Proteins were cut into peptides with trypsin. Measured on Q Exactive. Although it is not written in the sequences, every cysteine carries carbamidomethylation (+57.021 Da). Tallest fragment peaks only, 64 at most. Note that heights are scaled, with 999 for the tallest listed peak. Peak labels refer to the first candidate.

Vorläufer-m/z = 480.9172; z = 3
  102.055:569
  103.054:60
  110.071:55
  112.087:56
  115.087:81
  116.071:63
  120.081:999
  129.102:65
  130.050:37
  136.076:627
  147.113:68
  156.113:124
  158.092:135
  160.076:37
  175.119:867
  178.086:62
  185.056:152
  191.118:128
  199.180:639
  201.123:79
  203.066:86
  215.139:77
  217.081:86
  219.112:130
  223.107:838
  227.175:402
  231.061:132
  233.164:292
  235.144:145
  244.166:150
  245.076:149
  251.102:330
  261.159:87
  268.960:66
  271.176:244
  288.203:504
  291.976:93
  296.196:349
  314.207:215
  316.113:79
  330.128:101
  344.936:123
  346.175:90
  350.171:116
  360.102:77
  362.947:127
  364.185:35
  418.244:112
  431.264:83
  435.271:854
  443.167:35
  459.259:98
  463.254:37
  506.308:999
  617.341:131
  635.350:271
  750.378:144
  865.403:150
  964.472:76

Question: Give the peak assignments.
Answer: 175.119 -> y(1) | 288.203 -> y(2) | 435.271 -> y(3) | 506.308 -> y(4) | 635.350 -> y(5) | 750.378 -> y(6) | 865.403 -> y(7) | 964.472 -> y(8) | 227.175 -> b(2) | 314.207 -> b(3) | 158.092 -> y(1)-NH3 | 271.176 -> y(2)-NH3 | 418.244 -> y(3)-NH3 | 617.341 -> y(5)-H2O | 296.196 -> b(3)-H2O | 459.259 -> b(4)-H2O | 199.180 -> a(2) | 191.118 -> int. AF-CO | 201.123 -> int. LS | 203.066 -> int. DD-CO | 217.081 -> int. DE-CO | 219.112 -> int. AF | 223.107 -> int. SY-CO | 231.061 -> int. DD | 233.164 -> int. FI-CO | 245.076 -> int. DE | 251.102 -> int. SY | 261.159 -> int. FI | 316.113 -> int. DEA | 330.128 -> int. VDD | 346.175 -> int. LSY-H2O | 350.171 -> int. SYV | 360.102 -> int. DDE | 364.185 -> int. LSY | 463.254 -> int. LSYV | 102.055 -> E immonium | 112.087 -> R-NH3 immonium | 120.081 -> F immonium | 136.076 -> Y immonium

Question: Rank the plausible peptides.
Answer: LLSYVDDEAFIR
Confidence in the match: near certain, 99%

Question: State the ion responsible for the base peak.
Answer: m/z 120.081, ion F immonium, the immonium ion of phenylalanine.